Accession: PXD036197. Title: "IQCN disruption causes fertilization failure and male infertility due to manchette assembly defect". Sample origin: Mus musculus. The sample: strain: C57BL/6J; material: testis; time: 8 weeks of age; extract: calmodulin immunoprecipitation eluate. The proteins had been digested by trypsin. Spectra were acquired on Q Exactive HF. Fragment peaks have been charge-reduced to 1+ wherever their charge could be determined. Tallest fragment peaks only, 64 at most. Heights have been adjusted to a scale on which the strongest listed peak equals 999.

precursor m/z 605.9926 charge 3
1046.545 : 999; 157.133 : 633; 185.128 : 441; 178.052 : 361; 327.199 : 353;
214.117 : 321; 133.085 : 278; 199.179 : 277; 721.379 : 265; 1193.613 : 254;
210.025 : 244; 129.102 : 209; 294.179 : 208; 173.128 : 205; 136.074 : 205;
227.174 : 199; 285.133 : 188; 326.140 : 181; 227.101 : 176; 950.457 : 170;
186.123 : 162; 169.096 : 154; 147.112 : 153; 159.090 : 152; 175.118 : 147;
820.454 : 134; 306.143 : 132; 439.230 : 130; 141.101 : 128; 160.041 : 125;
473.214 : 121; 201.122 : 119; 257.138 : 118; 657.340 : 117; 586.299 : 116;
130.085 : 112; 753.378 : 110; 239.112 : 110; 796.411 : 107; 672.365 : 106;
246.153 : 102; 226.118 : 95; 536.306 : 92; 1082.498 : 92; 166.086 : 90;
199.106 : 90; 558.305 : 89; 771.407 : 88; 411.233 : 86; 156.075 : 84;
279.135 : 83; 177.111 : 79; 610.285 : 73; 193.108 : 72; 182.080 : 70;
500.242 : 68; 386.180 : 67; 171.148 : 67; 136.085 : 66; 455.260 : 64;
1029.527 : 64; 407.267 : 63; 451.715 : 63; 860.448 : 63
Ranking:
1. LAISTHFPEVGQEIFK - 99%
Chemical formula: C85H130N20O24 | Bond coverage: 9 of 15 | Source protein: WD repeat-containing protein 19 (Wdr19, Q3UGF1) | Position in protein: 255-270 | Taxon: Mus musculus | Measured neutral mass: 1814.956 Da
Peak labels: 1046.545 = y9, 157.133 = a2, 185.128 = b2, 721.379 = y6, 1193.613 = y10, 129.102 = y1-H2O, 294.179 = y2, 147.112 = y1, 820.454 = y7, 439.230 = int ISTH, 473.214 = int STHF, 130.085 = y1-NH3, 753.378 = b14-NH3^2, 536.306 = y4, 386.180 = int THF, 1029.527 = y9-NH3, 407.267 = y3